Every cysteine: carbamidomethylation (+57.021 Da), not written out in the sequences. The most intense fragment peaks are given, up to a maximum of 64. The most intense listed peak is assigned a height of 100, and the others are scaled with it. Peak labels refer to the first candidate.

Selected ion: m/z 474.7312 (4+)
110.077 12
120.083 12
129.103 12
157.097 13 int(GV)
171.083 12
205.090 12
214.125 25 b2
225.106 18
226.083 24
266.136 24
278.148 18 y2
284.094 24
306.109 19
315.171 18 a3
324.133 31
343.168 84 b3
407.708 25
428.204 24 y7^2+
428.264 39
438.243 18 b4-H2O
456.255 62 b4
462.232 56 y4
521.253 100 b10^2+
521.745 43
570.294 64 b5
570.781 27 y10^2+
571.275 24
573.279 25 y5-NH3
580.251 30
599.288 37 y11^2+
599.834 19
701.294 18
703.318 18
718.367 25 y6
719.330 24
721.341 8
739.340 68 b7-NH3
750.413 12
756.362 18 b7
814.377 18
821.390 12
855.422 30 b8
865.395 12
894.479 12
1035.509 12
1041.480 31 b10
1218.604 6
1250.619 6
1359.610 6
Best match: RGELNEGVGEHQQPSMK (99%)
Elemental formula: C77H126N26O28S
Theoretical neutral mass: 1894.8956 Da
Backbone bonds with an ion: 11 of 16
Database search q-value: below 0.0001
Order taken from the database: R1-G2, G9-E10, P14-S15, M16-K17

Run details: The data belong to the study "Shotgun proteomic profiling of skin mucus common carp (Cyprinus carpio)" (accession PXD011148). The material is from Cyprinus carpio. Experimental condition: material: skin mucus; treatment: non-exposed control; group: non-exposed control. For digestion, trypsin was used. Instrument of acquisition: TripleTOF 5600.